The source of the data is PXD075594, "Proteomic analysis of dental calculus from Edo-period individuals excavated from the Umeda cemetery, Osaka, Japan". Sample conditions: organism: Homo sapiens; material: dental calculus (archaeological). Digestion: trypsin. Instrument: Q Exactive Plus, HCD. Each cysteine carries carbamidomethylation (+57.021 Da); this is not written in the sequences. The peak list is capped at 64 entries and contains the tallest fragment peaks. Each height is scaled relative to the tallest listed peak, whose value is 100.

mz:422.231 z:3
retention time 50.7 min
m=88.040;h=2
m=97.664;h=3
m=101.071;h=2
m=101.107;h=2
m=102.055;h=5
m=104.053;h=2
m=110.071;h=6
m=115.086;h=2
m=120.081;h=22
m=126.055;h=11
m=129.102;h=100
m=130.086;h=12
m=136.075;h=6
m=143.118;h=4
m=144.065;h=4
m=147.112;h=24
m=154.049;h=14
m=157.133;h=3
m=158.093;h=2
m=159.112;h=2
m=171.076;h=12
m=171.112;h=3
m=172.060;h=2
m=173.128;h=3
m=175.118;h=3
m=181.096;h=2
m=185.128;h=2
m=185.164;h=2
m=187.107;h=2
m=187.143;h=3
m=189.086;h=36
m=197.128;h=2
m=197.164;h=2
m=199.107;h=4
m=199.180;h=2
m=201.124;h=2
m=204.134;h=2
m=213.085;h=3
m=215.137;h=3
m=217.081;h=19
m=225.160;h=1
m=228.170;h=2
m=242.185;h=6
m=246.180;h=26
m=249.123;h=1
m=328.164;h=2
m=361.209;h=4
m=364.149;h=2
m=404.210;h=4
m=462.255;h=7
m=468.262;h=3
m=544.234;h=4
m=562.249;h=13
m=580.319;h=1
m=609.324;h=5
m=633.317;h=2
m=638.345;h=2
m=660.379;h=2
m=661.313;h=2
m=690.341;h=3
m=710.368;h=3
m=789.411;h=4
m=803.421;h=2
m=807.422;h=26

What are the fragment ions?
147.112: y1 +K
246.180: y2 +V
361.209: y3 +D
462.255: y4 +T
609.324: y5 +F
710.368: y6 +T
807.422: y7 +P
404.210: y7²⁺
468.262: y8²⁺ +K
217.081: b2 +SE
803.421: b7
129.102: y1-H2O
130.086: y1-NH3
228.170: y2-H2O
789.411: y7-H2O
580.319: y10-H2O²⁺
638.345: b6-H2O
189.086: a2
171.112: int(PT-CO)
181.096: int(PT-H2O)
199.107: int(PT)
242.185: int(LK)
249.123: int(TF)
364.149: int(FTD)
562.249: int(PTFTD)
661.313: int(PTFTDV)
88.040: Imm-D
101.107: Imm-K
102.055: Imm-E
120.081: Imm-F

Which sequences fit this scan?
{"SELKPTFTDVK": "very high"}

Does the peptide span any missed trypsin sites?
No.

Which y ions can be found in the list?
y1, y2, y3, y4, y5, y6, y7 and y8.

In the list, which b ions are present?
b2 and b7.

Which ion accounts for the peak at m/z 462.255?
That peak, m/z 462.255, is y4: the last 4 residues (TDVK), charge 1+.